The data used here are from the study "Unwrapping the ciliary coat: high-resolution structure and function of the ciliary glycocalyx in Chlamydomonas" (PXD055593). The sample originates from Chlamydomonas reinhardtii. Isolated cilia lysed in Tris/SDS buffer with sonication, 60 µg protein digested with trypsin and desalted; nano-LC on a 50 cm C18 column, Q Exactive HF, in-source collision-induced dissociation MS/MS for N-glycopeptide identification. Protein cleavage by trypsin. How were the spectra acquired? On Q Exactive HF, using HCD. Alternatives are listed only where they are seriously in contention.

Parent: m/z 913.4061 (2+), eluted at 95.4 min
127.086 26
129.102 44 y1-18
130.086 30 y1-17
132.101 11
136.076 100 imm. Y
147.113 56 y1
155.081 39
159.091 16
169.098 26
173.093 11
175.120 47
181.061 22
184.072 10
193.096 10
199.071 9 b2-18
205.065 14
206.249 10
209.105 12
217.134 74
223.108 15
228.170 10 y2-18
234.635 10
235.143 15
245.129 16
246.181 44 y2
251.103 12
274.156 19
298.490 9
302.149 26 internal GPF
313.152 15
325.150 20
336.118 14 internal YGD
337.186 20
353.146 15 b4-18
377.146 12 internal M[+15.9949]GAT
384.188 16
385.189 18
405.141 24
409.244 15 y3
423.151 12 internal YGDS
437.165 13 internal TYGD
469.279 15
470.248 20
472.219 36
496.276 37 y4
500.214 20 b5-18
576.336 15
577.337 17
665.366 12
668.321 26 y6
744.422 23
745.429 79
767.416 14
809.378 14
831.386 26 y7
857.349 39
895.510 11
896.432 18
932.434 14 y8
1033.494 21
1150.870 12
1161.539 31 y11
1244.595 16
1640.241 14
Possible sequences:
- ESGPFM[+15.9949]GATTYGDSYVK (99%)
Molecular formula: C80H116N18O29S
Matched intensity: 38%
Cleavages seen: 8 of 16
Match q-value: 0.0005
Order not fixed by the main ion series: E1-M6, G7-T9, G12-D13